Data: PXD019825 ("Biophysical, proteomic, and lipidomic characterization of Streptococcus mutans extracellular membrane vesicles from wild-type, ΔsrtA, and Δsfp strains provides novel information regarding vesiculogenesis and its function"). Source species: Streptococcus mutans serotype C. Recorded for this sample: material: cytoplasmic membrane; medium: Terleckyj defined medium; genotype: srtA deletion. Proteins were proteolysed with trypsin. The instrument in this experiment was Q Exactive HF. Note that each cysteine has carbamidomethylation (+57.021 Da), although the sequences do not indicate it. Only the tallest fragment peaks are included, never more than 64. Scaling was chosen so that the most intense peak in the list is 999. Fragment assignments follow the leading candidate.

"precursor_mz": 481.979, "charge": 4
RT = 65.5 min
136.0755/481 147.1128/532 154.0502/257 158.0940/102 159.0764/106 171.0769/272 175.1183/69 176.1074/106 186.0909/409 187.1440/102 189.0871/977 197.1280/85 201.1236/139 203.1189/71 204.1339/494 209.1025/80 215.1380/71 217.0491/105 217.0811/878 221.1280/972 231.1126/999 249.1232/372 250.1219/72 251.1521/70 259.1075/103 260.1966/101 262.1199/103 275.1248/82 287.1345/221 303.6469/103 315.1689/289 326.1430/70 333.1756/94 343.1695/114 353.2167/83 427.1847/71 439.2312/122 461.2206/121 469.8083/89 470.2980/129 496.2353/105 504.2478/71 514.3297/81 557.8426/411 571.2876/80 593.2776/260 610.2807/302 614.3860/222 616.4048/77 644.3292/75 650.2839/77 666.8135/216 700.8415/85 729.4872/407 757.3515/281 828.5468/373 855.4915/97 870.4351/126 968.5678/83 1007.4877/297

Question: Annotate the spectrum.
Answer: 147.11 y1; 204.13 y2; 333.18 y3; 496.24 y4; 610.28 y5; 757.35 y6; 870.44 y7; 1007.49 y8; 504.25 y8²⁺; 700.84 y12²⁺; 315.17 y3-H2O; 259.11 b2-H2O; 249.12 a2; 136.08 Imm-Y

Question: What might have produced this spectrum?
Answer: EFTFNAAHHLFNYEGK (confidence 99%)

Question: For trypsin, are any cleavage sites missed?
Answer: Count: 0.

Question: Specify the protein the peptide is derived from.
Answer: 6-carboxy-5,6,7,8-tetrahydropterin synthase (SMU_917c, Q8DUK8), residues 28 to 43.

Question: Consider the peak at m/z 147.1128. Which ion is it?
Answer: m/z: 147.1128 | Ion: y1 | Description: the last residue (K), charge 1+

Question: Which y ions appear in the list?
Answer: y1, y2, y3, y4, y5, y6, y7, y8 and y12.